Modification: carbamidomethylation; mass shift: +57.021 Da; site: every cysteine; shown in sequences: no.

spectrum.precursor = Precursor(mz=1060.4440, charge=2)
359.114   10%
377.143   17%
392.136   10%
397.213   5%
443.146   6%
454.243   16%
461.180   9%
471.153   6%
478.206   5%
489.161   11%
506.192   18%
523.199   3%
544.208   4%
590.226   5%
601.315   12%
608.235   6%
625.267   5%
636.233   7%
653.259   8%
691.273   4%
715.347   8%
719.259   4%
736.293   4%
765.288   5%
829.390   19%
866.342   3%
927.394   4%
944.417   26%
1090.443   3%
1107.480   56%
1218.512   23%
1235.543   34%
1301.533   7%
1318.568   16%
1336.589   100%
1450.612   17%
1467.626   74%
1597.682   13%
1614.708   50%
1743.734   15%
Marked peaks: y3 +YSK at 397.213; y6 +NFG at 715.347; y7 +N at 829.390; y8 +D at 944.417; y9 +Y at 1107.480; y10 +Q at 1235.543; y11 +T at 1336.589; y12 +M at 1467.626; y13 +F at 1614.708; y14 +E at 1743.734; b3 +FND at 377.143; b4 +E at 506.192; b5 +F at 653.259; y8-NH3 at 927.394; y9-NH3 at 1090.443; y10-NH3 at 1218.512; y11-H2O at 1318.568; y12-NH3 at 1450.612; y13-NH3 at 1597.682; b4-NH3 at 489.161; b5-NH3 at 636.233; a5 at 625.267
What it could be:
1. FNDEFMTQYDNNFGYSK | confident
Elemental formula: C95H126N22O32S | Calculated mass: 2118.8629 Da | Error: +5.0 ppm | Intensity explained: 82% | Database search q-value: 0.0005 | Protein: Glutamate--glyoxylate aminotransferase 1 (GGAT1, Q9LR30) | Position in protein: 464-480 | Observed mass: 2118.873 Da | Order not fixed by the main ion series: F1-D3, N12-G14, Y15-K17

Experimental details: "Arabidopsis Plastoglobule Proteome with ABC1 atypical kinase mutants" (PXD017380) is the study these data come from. This sample is of Arabidopsis thaliana origin. Conditions of this sample: strain: Col-0; time: 2.5 weeks growth; medium: soil, 16 hour photoperiod. Cleaved with trypsin. Acquisition was done on Q Exactive.